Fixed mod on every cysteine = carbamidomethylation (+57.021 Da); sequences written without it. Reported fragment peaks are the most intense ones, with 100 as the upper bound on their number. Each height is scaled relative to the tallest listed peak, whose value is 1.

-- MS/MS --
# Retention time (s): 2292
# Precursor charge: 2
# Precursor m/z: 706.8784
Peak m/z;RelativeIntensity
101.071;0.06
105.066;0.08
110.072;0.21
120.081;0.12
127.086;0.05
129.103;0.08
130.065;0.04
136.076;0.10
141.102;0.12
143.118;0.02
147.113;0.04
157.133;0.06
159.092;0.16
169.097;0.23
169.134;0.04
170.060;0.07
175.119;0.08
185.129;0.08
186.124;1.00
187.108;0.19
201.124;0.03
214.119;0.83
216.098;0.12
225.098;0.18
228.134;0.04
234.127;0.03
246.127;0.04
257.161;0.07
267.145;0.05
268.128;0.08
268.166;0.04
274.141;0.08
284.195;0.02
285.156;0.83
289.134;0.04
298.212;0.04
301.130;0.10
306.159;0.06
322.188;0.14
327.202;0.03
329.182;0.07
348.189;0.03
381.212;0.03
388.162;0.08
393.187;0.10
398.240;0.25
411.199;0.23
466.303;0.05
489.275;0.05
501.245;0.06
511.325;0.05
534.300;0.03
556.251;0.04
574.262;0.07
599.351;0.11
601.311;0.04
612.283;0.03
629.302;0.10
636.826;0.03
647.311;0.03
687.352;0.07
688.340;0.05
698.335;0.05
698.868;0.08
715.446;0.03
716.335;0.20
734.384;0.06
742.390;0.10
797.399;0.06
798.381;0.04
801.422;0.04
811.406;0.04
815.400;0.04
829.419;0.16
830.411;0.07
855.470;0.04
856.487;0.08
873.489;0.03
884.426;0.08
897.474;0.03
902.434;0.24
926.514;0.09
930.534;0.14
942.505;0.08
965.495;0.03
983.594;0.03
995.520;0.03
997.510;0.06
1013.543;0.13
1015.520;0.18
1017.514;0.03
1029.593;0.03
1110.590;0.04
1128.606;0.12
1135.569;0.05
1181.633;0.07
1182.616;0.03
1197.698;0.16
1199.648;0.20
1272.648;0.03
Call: NVALLSQLYHSPA
P(correct): 0.99
Modifications: none
Formula: C64H101N17O19
Calculated monoisotopic mass: 1411.7460 Da
Error: -2.6 ppm
Explained intensity: 64%
Protein: ELAV-like protein 1 (ELAVL1, Q15717)
Organism: Homo sapiens
Measured neutral mass: 1411.742 Da
Order taken from the database: N1-V2, P12-A13
Ion assignments: 186.124 a(2), 285.156 b(3), 214.119 b(2), 398.240 b(4), 902.434 y(8), 411.199 y(4), 169.097 y(2)-H2O, 110.072 imm. H, 1199.648 y(11), 187.108 y(2), 225.098 int HS, 1015.520 y(9), 216.098 int SQ, 1128.606 y(10), 301.130 int YH, 136.076 imm. Y, 393.187 y(4)-H2O, 388.162 int YHS, 884.426 y(8)-H2O, 185.129 int AL, 274.141 y(3), 268.128 b(3)-NH3, 574.262 y(5), 329.182 int LSQ, 687.352 y(6), 257.161 a(3), 1181.633 y(11)-H2O, 157.133 int AL-CO, 101.071 imm. Q, 997.510 y(9)-H2O, 797.399 y(7)-H2O, 501.245 int LYHS, 511.325 b(5), 267.145 b(3)-H2O, 556.251 y(5)-H2O, 815.400 y(7), 298.212 int ALL, 798.381 y(7)-NH3, 1110.590 y(10)-H2O, 1182.616 y(11)-NH3, 381.212 b(4)-NH3, 201.124 int LS, 284.195 int VAL

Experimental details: Taxonomy: Homo sapiens. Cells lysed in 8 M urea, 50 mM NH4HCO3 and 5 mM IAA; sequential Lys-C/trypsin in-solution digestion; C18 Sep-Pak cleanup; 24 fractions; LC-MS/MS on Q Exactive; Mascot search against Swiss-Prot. Sample details: run type: fraction series; strain: Hep3B; material: cells; health: hepatocellular carcinoma; method: Q Exactive, data-dependent LC-MS/MS; fraction: fraction 14. The technique used to fragment the peptides was HCD.